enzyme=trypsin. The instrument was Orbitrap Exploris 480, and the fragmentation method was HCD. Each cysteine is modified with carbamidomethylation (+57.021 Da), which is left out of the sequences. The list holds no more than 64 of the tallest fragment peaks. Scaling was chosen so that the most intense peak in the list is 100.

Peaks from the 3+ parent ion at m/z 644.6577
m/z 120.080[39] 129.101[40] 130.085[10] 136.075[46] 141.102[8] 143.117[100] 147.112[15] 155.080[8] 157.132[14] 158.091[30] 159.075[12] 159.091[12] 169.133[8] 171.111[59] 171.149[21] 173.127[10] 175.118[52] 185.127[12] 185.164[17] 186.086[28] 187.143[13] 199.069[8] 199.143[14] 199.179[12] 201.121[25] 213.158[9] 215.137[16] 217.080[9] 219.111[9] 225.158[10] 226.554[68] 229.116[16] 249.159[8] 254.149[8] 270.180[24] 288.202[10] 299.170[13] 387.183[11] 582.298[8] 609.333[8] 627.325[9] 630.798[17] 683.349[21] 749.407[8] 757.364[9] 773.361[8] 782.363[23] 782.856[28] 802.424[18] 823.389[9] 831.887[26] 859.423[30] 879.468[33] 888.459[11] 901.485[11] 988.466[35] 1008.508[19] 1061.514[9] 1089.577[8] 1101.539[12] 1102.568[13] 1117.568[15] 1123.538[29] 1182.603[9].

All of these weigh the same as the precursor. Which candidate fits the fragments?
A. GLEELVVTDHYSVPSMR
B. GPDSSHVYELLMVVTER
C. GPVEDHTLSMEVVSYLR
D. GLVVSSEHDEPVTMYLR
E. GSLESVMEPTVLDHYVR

D

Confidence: firm, 99%
Peak assignments: 175.12 y1, 288.20 y2, 582.30 y4, 683.35 y5, 879.47 y7, 1008.51 y8, 1123.54 y9, 630.80 y10^2+, 782.36 y13^2+, 831.89 y14^2+, 171.11 b2, 270.18 b3, 158.09 y1-17, 143.12 a2, 171.15 internal-VV-28, 173.13 internal-VT-28, 185.16 internal-LV-28, 199.07 internal-SE-18, 199.14 internal-VV, 201.12 internal-VT, 213.16 internal-LV, 217.08 internal-SE, 136.08 immonium Y